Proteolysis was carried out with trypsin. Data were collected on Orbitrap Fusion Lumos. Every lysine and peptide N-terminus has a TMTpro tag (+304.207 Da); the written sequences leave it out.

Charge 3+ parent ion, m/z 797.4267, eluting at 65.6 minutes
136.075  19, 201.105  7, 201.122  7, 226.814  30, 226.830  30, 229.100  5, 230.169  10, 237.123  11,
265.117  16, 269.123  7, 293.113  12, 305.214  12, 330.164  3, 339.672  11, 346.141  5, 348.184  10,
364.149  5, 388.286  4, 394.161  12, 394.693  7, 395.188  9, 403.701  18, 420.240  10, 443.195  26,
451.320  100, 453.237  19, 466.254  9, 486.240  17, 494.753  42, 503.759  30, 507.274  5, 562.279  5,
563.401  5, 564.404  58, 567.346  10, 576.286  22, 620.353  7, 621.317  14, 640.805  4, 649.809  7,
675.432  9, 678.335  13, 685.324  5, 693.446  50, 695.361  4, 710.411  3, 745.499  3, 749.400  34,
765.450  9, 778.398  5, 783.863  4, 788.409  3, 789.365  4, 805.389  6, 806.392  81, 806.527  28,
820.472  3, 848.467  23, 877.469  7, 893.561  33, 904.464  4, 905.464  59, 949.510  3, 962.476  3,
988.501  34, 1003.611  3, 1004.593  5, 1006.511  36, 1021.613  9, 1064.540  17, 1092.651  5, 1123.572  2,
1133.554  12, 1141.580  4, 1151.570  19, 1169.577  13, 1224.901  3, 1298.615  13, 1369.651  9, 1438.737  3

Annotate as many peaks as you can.
y1 (451.320) | y2 (564.404) | y3 (693.446) | y4 (806.527) | y5 (893.561) | y6 (1021.613) | y7 (1092.651) | b1 (420.240) | b2 (507.274) | b3 (621.317) | b4 (678.335) | b5 (806.392) | b6 (905.464) | b7 (1006.511) | b8 (1169.577) | b9 (1298.615) | b10 (1369.651) | y3-H2O (675.432) | y6-H2O (1003.611) | y6-NH3 (1004.593) | y12-NH3^2 (848.467) | b5-NH3 (789.365) | b7-H2O (988.501) | b8-H2O (1151.570) | a5 (778.398) | a6 (877.469) | a8 (1141.580) | internal VT (201.122) | internal TY-CO (237.123) | internal TY (265.117) | internal YE (293.113) | internal SLE (330.164) | internal YEA-H2O (346.141) | internal YEA (364.149) | internal TYE (394.161) | imm Y (136.075) | intact tag (305.214)

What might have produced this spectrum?
1) DSNGQVTYEAQSLELK (prob. 99%)

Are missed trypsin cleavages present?
No site was missed.

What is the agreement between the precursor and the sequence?
The m/z calculates to 797.4280, so the error is -1.6 ppm.

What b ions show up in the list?
b1, b2, b3, b4, b5, b6, b7, b8, b9 and b10.